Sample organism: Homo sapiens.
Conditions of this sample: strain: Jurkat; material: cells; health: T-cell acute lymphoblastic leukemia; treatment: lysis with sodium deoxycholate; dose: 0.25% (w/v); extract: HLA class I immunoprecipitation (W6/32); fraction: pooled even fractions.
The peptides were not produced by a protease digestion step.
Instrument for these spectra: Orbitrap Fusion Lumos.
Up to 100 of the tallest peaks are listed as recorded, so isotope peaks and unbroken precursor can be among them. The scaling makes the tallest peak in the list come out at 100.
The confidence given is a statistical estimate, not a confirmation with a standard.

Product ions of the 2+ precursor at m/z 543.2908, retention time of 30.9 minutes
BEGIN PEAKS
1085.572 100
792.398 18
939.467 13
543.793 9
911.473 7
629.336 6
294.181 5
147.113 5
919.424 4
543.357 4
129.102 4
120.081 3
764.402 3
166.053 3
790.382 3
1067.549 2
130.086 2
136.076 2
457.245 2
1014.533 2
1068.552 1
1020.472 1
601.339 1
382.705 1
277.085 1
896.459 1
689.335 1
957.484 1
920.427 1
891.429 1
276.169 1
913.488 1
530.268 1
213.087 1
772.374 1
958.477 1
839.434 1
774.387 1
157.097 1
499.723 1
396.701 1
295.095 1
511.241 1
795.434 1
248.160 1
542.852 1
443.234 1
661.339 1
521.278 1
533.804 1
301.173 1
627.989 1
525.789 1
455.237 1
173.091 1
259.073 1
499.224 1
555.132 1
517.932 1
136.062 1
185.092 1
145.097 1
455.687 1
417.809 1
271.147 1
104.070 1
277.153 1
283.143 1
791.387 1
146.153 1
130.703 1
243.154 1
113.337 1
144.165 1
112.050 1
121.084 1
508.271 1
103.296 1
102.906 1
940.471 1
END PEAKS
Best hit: ATNRSVYFK
Match confidence: firm, 99%
Next best: none close
Chemical formula: C49H76N14O14; Calculated mass: 1084.5665 Da; Precursor mass error: +0.5 ppm; Cleavages seen: 7 of 8; From protein: Nuclear pore complex protein Nup153 (NUP153, P49790); Protein positions: 376-384; Neutral mass: 1084.567 Da
Peak labels:
120.08 → immonium F
121.08 → immonium F 13C
129.10 → y1-H2O
130.09 → y1-NH3
136.08 → immonium Y
145.10 → a2
147.11 → y1
173.09 → b2
276.17 → y2-H2O
277.15 → y2-NH3
294.18 → y2
396.70 → b7(2+)
443.23 → b4
457.25 → y3
530.27 → b5
601.34 → a6
629.34 → b6
764.40 → a7
774.39 → b7-H2O
792.40 → b7
896.46 → y7-NH3
911.47 → a8
913.49 → y7
939.47 → b8
940.47 → b8 13C
1014.53 → y8
1085.57 → prec
Looks chimeric with: SPNRSFTEM[+15.9949] (2+), giving y1 166.05, b2 185.09, y2 295.10, b4 455.24, b6 689.34, b7 790.38, b8 919.42